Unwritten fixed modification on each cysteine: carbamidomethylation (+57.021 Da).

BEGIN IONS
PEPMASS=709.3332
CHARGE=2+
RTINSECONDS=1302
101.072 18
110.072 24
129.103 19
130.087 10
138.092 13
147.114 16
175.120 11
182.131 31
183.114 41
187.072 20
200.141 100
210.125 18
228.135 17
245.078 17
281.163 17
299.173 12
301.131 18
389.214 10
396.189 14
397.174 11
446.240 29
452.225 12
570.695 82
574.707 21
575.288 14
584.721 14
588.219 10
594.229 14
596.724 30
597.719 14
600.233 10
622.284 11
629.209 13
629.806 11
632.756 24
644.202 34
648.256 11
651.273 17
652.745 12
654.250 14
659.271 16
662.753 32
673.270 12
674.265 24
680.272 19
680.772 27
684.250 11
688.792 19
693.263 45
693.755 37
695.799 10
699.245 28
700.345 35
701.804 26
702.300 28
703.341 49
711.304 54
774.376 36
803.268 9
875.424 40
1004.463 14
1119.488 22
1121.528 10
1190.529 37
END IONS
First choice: QVADETAGAEGGNAK (99%)
Modifications: none
Elemental formula: C56H92N18O25
Theoretical neutral mass: 1416.6481 Da
Taxon: Candida albicans
Precursor neutral mass: 1416.652 Da
Peak labels: 200.141: a2; 703.341: y8; 875.424: y10; 1190.529: y13; 774.376: y9; 446.240: y5; 1119.488: y12; 129.103: y1-H2O; 101.072: a1; 210.125: b2-H2O; 281.163: b3-H2O; 228.135: b2; 147.114: y1; 396.189: b4-H2O; 1004.463: y11; 575.288: y6; 299.173: b3; 397.174: b4-NH3; 130.087: y1-NH3; 389.214: y4

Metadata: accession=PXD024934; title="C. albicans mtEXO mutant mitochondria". organism=Candida albicans. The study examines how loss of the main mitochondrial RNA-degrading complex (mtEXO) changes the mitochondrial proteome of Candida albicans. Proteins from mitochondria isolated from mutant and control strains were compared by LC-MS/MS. Conditions of this sample: material: isolated mitochondria; extract: FASP trypsin digest. The peptides result from digestion with trypsin. Instrument = LTQ Orbitrap Elite; fragmentation = HCD.